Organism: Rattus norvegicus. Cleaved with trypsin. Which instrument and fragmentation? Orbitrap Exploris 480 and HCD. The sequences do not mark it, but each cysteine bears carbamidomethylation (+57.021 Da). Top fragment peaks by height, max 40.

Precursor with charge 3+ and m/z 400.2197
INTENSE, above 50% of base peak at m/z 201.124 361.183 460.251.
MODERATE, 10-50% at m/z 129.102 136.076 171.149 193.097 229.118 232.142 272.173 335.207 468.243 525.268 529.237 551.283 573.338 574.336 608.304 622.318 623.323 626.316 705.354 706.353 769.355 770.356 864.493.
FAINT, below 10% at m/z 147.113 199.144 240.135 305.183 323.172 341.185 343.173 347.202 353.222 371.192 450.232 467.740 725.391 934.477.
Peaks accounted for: y2 +GR = 232.142, y3 +E = 361.183, y4 +V = 460.251, y5 +I = 573.338, b4 = 468.243, b5 +G = 525.268, b6 +T = 626.316, y3-H2O = 343.173, b2-H2O = 240.135, b3-H2O = 353.222, b4-H2O = 450.232, b6-H2O = 608.304
Proposed peptides:
1. EKLN[Ammonia-loss]GTIVEGR	moderate, 75%
Precursor neutral mass: 1197.637 Da